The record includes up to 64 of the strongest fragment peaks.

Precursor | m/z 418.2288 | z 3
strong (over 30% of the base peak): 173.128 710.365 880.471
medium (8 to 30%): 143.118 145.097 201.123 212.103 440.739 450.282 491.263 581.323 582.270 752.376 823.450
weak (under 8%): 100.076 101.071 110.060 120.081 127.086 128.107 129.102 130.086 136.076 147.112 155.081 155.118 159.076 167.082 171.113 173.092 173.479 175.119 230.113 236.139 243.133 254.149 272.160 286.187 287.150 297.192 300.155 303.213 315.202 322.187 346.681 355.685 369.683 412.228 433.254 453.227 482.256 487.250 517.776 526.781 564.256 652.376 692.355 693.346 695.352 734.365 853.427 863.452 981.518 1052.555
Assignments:
| m/z | ion |
|---|---|
| 120.081 | imm F |
| 129.102 | y1-H2O |
| 130.086 | y1-NH3 |
| 143.118 | internal VA-CO |
| 145.097 | internal AT-CO |
| 147.112 | y1 |
| 155.081 | internal AT-H2O |
| 159.076 | internal TG |
| 171.113 | internal VA |
| 173.092 | internal AT |
| 173.128 | a2 |
| 201.123 | b2 |
| 212.103 | internal ATG-H2O |
| 230.113 | internal ATG |
| 243.133 | internal IE |
| 254.149 | b3-H2O |
| 272.160 | b3 |
| 286.187 | y2-NH3 |
| 300.155 | internal GIE |
| 303.213 | y2 |
| 346.681 | y5-H2O(2+) |
| 355.685 | y5(2+) |
| 412.228 | y6(2+) |
| 433.254 | y3-NH3 |
| 440.739 | y7(2+) |
| 450.282 | y3 |
| 482.256 | y8-H2O(2+) |
| 491.263 | y8(2+) |
| 517.776 | y9-H2O(2+) |
| 526.781 | y9(2+) |
| 564.256 | internal EMFR |
| 581.323 | y4 |
| 692.355 | y5-H2O |
| 710.365 | y5 |
| 823.450 | y6 |
| 863.452 | y7-NH3 |
| 880.471 | y7 |
| 981.518 | y8 |
| 1052.555 | y9 |
Proposed peptides:
1. TVATGIEMFRK 99%
Modifications: none | Theoretical neutral mass: 1251.6645 Da | Mass error: +0.0 ppm | Bonds covered: 9 of 10 | Taxon: Alicyclobacillus acidoterrestris | Order taken from the database: T1-V2

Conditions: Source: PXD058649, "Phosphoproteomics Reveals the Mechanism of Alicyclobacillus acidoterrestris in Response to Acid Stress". The sample analysed here came from Alicyclobacillus acidoterrestris. The sample: material: cells; medium: AAM medium. Protease used: trypsin. Recorded with HCD fragmentation (instrument: Q Exactive HF).